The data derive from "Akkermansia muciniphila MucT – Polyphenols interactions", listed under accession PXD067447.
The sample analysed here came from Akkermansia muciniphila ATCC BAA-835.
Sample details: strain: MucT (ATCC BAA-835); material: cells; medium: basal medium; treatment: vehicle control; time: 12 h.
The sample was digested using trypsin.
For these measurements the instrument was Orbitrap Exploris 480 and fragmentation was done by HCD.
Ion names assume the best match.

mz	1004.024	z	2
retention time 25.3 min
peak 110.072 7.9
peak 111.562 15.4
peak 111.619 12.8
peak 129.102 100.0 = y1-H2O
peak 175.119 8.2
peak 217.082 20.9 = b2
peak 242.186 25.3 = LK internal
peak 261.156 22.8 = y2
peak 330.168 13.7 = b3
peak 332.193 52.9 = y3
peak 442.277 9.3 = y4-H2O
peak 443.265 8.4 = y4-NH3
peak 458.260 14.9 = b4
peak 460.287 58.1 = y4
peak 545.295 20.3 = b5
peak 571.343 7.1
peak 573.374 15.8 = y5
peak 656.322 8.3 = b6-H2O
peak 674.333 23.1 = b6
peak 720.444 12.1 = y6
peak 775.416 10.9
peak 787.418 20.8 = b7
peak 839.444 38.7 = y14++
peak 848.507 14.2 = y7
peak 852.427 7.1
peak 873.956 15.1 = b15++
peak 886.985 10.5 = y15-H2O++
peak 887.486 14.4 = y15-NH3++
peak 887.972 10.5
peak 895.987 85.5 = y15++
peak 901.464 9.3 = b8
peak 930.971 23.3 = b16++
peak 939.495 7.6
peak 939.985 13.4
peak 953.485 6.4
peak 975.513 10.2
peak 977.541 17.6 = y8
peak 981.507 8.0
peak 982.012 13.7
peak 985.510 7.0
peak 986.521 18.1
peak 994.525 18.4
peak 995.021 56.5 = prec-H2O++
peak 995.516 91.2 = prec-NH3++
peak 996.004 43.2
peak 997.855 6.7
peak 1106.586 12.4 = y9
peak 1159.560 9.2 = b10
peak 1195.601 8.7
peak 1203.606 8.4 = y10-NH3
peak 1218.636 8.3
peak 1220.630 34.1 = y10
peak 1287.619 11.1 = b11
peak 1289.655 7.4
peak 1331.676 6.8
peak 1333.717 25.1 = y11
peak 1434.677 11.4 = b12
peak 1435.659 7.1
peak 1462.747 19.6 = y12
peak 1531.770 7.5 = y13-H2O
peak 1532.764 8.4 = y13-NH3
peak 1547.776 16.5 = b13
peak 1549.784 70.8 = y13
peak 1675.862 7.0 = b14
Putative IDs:
* TDLKSELNEEQFIKANK, probability 99%
Modifications: none
Formula: C87H143N23O31
Monoisotopic mass: 2006.0320 Da
Cleavages seen: 15 of 16
From protein: Uncharacterized protein (Amuc_0326, B2UMW0)
Protein's organism: Akkermansia muciniphila
Measured neutral mass: 2006.033 Da
Stretches of unproven order: T1-D2